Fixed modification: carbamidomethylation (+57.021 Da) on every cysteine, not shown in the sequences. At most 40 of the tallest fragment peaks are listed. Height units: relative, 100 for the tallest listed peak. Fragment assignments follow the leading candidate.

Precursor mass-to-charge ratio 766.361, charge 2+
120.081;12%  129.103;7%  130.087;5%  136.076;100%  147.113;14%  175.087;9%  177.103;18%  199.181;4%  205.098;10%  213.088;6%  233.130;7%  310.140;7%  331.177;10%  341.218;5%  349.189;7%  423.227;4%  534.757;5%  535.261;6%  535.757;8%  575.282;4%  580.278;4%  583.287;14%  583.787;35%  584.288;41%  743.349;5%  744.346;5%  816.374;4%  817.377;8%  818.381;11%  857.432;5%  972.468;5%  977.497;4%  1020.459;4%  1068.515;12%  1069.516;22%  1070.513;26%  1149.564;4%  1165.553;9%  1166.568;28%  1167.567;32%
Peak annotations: 147.113 [y1], 349.189 [y2], 205.098 [b2], 129.103 [y1-H2O], 130.087 [y1-NH3], 331.177 [y2-H2O], 177.103 [a2], 310.140 [internal PPD], 423.227 [internal PPDI], 120.081 [F immonium], 136.076 [Y immonium]
Sequence: GFYPPDIYTEW[+15.9949]K
Conf.: outside chance, 35%

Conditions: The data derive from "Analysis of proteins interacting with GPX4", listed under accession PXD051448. Origin (species): Homo sapiens. Cells lysed in NP40 buffer with protease/phosphatase inhibitors; 250 µg lysate incubated with anti-Flag magnetic beads, washed, bound proteins resolved by SDS-PAGE; LC-MS/MS on LTQ Orbitrap. Digestion was done with trypsin. Run on LTQ Orbitrap, fragmented with HCD.